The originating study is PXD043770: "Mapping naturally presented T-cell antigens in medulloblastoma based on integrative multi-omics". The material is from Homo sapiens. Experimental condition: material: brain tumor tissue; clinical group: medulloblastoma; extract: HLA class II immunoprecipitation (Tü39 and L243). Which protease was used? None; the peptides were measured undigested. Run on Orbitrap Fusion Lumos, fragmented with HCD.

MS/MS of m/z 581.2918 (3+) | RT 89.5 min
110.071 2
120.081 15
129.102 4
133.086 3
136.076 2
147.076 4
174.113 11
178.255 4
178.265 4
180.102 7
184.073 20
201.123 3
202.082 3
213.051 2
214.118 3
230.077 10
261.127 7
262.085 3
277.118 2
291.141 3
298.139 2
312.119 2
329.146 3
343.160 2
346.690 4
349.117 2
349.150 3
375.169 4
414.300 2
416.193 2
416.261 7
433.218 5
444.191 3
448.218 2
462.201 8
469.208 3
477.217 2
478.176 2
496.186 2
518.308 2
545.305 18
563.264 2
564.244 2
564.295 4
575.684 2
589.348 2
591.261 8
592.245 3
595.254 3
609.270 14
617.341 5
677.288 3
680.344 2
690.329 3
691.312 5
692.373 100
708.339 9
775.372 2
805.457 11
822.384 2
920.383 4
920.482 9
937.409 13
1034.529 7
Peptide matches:
1. IM(+15.99)NSFVNDIFERIAG: 0.99
PTMs: oxidation on M2 | Molecular formula: C77H120N20O24S | Theoretical neutral mass: 1740.8505 Da | Error: +1.8 ppm | Explained intensity: 78% | Backbone bonds with an ion: 11 of 14 | Observed mass: 1740.854 Da | Order not shown by the fragments: I1-M2, R12-I13, A14-G15
Fragment assignments:
| m/z | ion |
|---|---|
| 120.081 | Imm-F |
| 147.076 | y2 |
| 184.073 | internal-NS-H2O |
| 202.082 | internal-NS |
| 214.118 | internal-VN |
| 230.077 | internal-ND |
| 261.127 | b2 |
| 262.085 | internal-M(+15.99)N |
| 277.118 | internal-FE |
| 329.146 | internal-VND |
| 343.160 | internal-NDI |
| 346.690 | y6 2+ |
| 349.117 | internal-M(+15.99)NS |
| 349.150 | internal-NSF |
| 375.169 | b3 |
| 416.261 | y4 |
| 433.218 | internal-FER |
| 444.191 | b4-H2O |
| 448.218 | internal-NSFV |
| 462.201 | b4 |
| 496.186 | internal-M(+15.99)NSF |
| 545.305 | y5 |
| 591.261 | b5-H2O |
| 592.245 | b5-NH3 |
| 609.270 | b5 |
| 680.344 | a6 |
| 690.329 | b6-H2O |
| 691.312 | b6-NH3 |
| 692.373 | y6 |
| 708.339 | b6 |
| 805.457 | y7 |
| 822.384 | b7 |
| 920.383 | b8-NH3 |
| 920.482 | y8 |
| 937.409 | b8 |
| 1034.529 | y9 |